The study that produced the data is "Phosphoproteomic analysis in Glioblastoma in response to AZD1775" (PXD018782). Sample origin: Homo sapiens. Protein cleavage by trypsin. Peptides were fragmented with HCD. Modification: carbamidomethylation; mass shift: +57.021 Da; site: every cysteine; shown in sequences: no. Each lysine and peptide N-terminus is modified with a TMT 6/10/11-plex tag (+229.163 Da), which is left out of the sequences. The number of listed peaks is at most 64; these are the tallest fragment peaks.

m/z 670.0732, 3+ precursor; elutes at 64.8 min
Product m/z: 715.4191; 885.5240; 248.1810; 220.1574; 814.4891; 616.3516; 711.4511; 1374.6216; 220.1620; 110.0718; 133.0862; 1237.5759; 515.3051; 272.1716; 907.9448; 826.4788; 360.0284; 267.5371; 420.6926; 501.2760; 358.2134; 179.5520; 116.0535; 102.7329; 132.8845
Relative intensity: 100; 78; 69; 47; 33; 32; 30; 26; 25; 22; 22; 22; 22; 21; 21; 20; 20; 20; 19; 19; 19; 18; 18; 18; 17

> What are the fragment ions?
y2 +PR: 272.17
y6: 711.45
y7 +D: 826.48
b3 +GLD: 515.31
b4 +T: 616.35
b5 +V: 715.42
b6 +V: 814.49
b7 +A: 885.52

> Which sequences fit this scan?
1. GLDTVVALLADVVLQPR | confident

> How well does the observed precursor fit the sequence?
Theoretical m/z 670.0716; mass error +2.3 ppm.